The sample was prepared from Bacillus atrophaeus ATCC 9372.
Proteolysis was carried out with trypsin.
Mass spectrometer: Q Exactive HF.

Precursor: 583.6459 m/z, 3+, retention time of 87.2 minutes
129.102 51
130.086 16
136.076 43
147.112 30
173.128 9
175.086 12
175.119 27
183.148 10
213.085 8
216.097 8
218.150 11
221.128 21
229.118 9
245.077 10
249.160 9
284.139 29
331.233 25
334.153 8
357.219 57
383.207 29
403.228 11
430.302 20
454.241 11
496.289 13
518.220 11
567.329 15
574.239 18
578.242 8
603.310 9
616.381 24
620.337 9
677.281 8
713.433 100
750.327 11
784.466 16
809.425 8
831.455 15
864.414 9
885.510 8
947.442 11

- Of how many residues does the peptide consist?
  Number of residues: 15.

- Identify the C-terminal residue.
  Residue: lysine (K).

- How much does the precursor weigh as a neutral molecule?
  With 1.00728 as the proton mass, (m/z − 1.00728) × 3 = 1747.916 Da.

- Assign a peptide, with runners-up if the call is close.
  TNKYIDETAPWVLAK (secure, 99%)

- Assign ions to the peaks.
  m/z 129.102: y(1)-H2O
m/z 130.086: y(1)-NH3
m/z 136.076: immonium Y
m/z 147.112: y(1)
m/z 216.097: b(2)
m/z 218.150: y(2)
m/z 229.118: int(ID)
m/z 245.077: int(DE)
m/z 284.139: int(PW)
m/z 331.233: y(3)
m/z 357.219: y(6) 2+
m/z 383.207: int(PWV)
m/z 430.302: y(4)
m/z 454.241: int(APWV)
m/z 496.289: int(PWVL)
m/z 567.329: int(PWVLA)
m/z 603.310: b(5)-NH3
m/z 616.381: y(5)
m/z 620.337: b(5)
m/z 713.433: y(6)
m/z 784.466: y(7)
m/z 864.414: b(7)
m/z 885.510: y(8)
m/z 947.442: b(8)-H2O

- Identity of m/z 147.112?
  For m/z 147.112, the assignment is y(1): the last residue (K), charge 1+.

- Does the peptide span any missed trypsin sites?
  The enzyme failed to cut after K3, giving a count of 1.

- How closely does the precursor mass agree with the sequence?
  Referenced to the computed m/z of 583.6454, the error is +0.8 ppm.